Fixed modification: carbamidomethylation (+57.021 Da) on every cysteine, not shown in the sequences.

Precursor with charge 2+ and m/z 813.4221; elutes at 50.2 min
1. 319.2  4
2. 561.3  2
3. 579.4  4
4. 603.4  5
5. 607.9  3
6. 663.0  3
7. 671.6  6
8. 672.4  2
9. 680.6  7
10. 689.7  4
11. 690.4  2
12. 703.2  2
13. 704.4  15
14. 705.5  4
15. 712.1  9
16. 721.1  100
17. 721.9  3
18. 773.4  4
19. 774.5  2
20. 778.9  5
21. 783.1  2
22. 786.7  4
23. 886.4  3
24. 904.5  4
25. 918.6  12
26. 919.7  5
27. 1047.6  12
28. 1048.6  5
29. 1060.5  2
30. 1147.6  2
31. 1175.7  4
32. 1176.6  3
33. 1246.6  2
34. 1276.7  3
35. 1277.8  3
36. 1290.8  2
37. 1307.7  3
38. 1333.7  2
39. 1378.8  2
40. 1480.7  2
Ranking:
#1 TFTTQETITNAVTAK [firm]
Modified residues: none
Formula: C70H116N18O26
Calculated mass: 1624.8308 Da
Error: -0.7 ppm
Explained intensity: 34%
Cleavages seen: 7 of 14
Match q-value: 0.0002
Order taken from the database: T1-T3, T7-I8, N10-V12, T13-K15
Peak annotations: 704.4 = y7; 918.6 = y9; 1047.6 = y10; 1048.6 = y10 isotope; 919.7 = y9 isotope; 603.4 = y6; 579.4 = b5; 904.5 = b8-H2O; 1175.7 = y11; 705.5 = y7 isotope; 319.2 = y3; 1307.7 = b12; 1276.7 = y12; 1277.8 = y12 isotope; 1176.6 = y11 isotope; 1290.8 = b12-NH3; 561.3 = b5-H2O

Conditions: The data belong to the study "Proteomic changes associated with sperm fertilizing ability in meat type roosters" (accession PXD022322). The biological material was derived from Gallus gallus. Sample conditions: material: spermatozoa. Digestion: trypsin. Source instrument: LTQ Orbitrap Velos. Low-resolution MS/MS; allow 0.5 m/z on fragment masses.